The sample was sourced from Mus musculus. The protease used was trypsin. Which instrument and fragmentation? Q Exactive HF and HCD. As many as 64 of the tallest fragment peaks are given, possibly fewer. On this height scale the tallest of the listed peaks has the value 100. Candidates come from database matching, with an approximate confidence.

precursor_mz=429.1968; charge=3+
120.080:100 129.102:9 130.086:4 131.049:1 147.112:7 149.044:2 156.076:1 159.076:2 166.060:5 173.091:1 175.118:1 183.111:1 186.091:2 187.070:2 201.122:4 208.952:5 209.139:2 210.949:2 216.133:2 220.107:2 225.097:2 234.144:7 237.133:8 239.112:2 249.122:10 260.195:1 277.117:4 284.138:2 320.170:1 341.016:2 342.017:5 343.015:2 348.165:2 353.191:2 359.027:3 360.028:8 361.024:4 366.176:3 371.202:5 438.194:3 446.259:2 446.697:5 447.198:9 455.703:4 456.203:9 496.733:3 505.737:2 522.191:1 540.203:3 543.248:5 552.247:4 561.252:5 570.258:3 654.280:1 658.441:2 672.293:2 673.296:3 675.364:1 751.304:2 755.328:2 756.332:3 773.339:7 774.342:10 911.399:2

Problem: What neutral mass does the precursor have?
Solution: Applying (m/z − 1.00728) × 3 yields 1284.569 Da.

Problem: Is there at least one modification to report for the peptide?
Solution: No, none.

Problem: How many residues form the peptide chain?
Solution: Peptide length = 11 residues.

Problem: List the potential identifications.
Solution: FEVHTEGDHSK
Confidence: confident, 99%

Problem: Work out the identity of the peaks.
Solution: imm F at 120.080; y1-H2O at 129.102; y1-NH3 at 130.086; y1 at 147.112; internal EG-CO at 159.076; internal EG at 187.070; internal VH-CO at 209.139; y2-H2O at 216.133; internal HS at 225.097; y2 at 234.144; internal VH at 237.133; internal HT at 239.112; a2 at 249.122; b2 at 277.117; internal EVH-H2O at 348.165; y3-H2O at 353.191; internal EVH at 366.176; y3 at 371.202; y8-H2O++ at 446.697; y8++ at 455.703; y5 at 543.248; y6-H2O at 654.280; y6 at 672.293; y7-H2O at 755.328; y7 at 773.339

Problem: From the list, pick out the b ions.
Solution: b2.

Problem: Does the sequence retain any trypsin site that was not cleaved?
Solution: None.

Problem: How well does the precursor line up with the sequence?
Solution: Computed m/z 429.1984, giving -3.8 ppm error.